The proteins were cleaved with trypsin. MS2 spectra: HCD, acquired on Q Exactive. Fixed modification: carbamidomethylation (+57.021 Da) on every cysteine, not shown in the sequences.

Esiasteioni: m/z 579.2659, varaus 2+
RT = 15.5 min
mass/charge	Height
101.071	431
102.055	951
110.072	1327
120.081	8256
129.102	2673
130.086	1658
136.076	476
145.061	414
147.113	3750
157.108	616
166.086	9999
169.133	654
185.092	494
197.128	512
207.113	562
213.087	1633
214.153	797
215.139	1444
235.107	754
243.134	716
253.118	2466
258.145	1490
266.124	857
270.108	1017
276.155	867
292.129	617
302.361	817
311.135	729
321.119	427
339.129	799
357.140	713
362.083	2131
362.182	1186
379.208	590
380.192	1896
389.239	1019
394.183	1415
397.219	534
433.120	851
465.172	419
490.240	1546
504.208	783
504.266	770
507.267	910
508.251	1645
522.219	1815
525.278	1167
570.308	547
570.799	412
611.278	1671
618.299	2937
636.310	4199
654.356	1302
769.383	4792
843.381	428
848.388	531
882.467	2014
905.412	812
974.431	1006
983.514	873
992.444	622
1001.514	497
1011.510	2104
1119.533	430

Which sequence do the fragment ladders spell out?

Precursor record: m/z 579.2659 | charge 2+ | neutral mass 1156.517 Da.

In the y series, reading runs from the C-terminus and begins at water plus a proton (19.018):
y1 166.086: +147.068 = F
y2 253.118: +87.032 = S
y 522.219: +269.101 = an unassigned stretch
Difference between MH+ and the last y ion: 635.31 = an unassigned stretch

b ions in order from the N-terminus, measured from a proton (1.007):
b2 243.134: +242.127 = tentatively E + L/I, or K + N, order unknown
b3 380.192: +137.058 = H
b4 508.251: +128.059 = Q
b5 636.310: +128.059 = Q
b7 848.388: +212.078 = tentatively D + P, order unknown
b8 905.412: +57.024 = G
b9 992.444: +87.032 = S
Last b ion to MH+ minus water: 147.07 = F

These singly charged ions give only part of the sequence: [242.127]HQQ[212.078]GSF.

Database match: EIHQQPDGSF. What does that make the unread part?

242.127: EI, 242.127 by calculation
212.078: PD, 212.080 by calculation
Whole peptide: calculated 1156.515 Da, measured 1156.517.

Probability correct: 0.99
Assigned peaks:
  101.071 imm. Q
  102.055 a1
  110.072 imm. H
  120.081 imm. F
  145.061 internal GS
  166.086 y1
  185.092 internal PD-CO
  213.087 internal PD
  215.139 a2
  235.107 y2-H2O
  243.134 b2
  253.118 y2
  266.124 internal HQ
  270.108 internal PDG
  292.129 y3-H2O
  357.140 internal PDGS
  362.182 b3-H2O
  379.208 internal IHQ
  380.192 b3
  394.183 internal HQQ
  490.240 b4-H2O
  504.208 y5-H2O
  507.267 internal IHQQ
  508.251 b4
  522.219 y5
  618.299 b5-H2O
  636.310 b5
  848.388 b7
  905.412 b8
  974.431 b9-H2O
  992.444 b9